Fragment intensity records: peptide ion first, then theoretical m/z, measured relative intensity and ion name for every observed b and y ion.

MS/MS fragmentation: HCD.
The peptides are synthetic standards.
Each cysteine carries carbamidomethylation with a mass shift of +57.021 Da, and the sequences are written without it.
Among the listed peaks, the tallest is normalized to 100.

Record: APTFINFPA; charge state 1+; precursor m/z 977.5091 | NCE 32
169.097 19 b2
187.108 74 y2
270.145 50 b3
334.176 23 y3
417.213 100 b4
530.297 48 b5
644.340 59 b6
791.409 59 b7

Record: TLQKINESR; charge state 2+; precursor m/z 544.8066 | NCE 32
175.119 28 y1
215.139 12 b2
262.151 36 y2
437.741 34 y7++
494.283 25 y8++
505.237 33 y4
618.321 72 y5
746.416 78 y6
874.474 100 y7

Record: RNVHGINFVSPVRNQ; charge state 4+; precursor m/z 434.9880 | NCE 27
147.076 1 y1
254.143 2 b4++
261.119 1 y2
271.151 1 b2
282.654 5 b5++
307.174 25 y5++
339.196 7 b6++
350.690 6 y6++
370.220 2 b3
375.537 11 b10+++
396.217 100 b7++
417.220 6 y3
469.751 72 b8++
492.944 1 b13+++
507.279 4 b4
516.289 9 y4
519.286 5 b9++
562.802 2 b10++
564.300 2 b5
613.342 43 y5
677.384 2 b6
700.374 34 y6
791.427 4 b7
799.442 1 y7
938.495 1 b8

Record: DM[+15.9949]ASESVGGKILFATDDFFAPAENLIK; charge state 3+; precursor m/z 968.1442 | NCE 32
147.113 7 y1
244.166 2 y4++
260.197 7 y2
263.070 44 b2
334.107 26 b3
373.281 5 y3
392.732 11 y7++
421.139 11 b4
487.324 14 y4
489.713 1 b10++
602.798 2 b12++
616.366 14 y5
637.213 3 b6
676.332 3 b13++
687.404 13 y6
711.850 1 b14++
736.282 3 b7
762.374 2 b15++
776.388 2 y14++
784.456 100 y7
793.303 2 b8
855.493 53 y8
877.401 3 b17++
978.420 4 b10
1002.562 37 y9
1084.075 2 y20++
1091.504 10 b11
1133.609 2 y21++
1149.630 11 y10
1177.126 3 y22++
1204.588 13 b12
1241.647 3 y23++
1264.657 9 y11
1351.656 5 b13
1379.684 7 y12
1422.693 3 b14
1480.732 9 y13
1551.769 5 y14
1698.837 4 y15

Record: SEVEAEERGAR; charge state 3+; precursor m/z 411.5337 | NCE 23
175.119 1 y1
217.082 19 b2
230.143 1 y4++
294.664 3 y5++
303.178 1 y3
316.150 2 b3
359.186 1 y6++
394.704 10 y7++
445.193 1 b4
459.225 31 y8++
508.760 100 y9++
573.281 6 y10++
588.321 1 y5

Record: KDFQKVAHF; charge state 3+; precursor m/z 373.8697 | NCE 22
166.086 48 y1
237.129 11 y4++
244.129 5 b2
301.176 9 y5++
303.145 19 y2
324.179 2 b5++
365.206 10 y6++
373.713 7 b6++
391.198 12 b3
409.232 2 b7++
438.740 24 y7++
473.251 52 y4
477.761 54 b8++
496.253 100 y8++
519.256 7 b4
601.346 19 y5
647.351 7 b5
729.404 5 y6

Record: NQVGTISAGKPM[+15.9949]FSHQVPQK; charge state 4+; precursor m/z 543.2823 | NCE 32
147.113 10 y1
243.109 61 b2
275.171 2 y2
342.177 16 b3
368.709 2 y6++
372.224 69 y3
412.225 5 y7++
467.243 1 y12+++
471.293 7 y4
490.922 5 y13+++
500.246 2 b5
519.933 25 y14+++
557.628 15 y15+++
559.277 1 y9++
591.310 8 y16+++
599.351 5 y5
607.803 34 y10++
610.317 21 y17+++
643.340 6 y18+++
671.850 4 y11++
700.361 29 y12++
700.362 29 b7
735.880 24 y13++
779.396 100 y14++
823.442 4 y7
835.938 19 y15++
886.462 3 y16++
914.972 9 y17++
970.510 7 y8
1214.599 12 y10

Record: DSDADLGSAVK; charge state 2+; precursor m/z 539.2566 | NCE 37
147.113 100 y1
203.066 66 b2
246.181 39 y2
317.218 24 y3
318.093 52 b3
404.250 19 y4
461.272 67 y5
574.356 61 y6
689.383 66 y7
760.420 58 y8
875.447 44 y9

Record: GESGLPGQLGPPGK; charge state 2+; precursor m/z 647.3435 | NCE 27
187.071 5 b2
204.134 1 y2
274.103 4 b3
301.187 2 y3
331.125 4 b4
425.743 21 y9++
444.209 13 b5
455.261 7 y5
482.285 2 y10++
541.262 1 b6
554.311 1 y12++
568.345 4 y6
696.404 1 y7
726.342 1 b8
753.425 4 y8
839.426 1 b9
850.478 100 y9
896.447 2 b10
963.562 1 y10
993.500 1 b11
1020.584 2 y11
1107.616 4 y12

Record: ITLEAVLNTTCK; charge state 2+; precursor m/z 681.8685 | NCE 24
147.113 15 y1
215.139 65 b2
307.143 15 y2
408.191 15 y3
457.266 30 b4
509.239 19 y4
528.303 25 b5
574.803 35 y10++
623.282 54 y5
625.326 15 y11++
627.371 25 b6
736.366 84 y6
740.455 8 b7
835.434 74 y7
906.471 100 y8
955.546 10 b9
1035.514 73 y9
1148.598 64 y10
1249.646 13 y11

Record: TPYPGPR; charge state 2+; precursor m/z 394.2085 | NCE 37
175.119 18 y1
199.108 13 b2
213.627 11 y4++
272.172 15 y2
329.193 11 y3
426.246 100 y4
589.309 23 y5
686.362 7 y6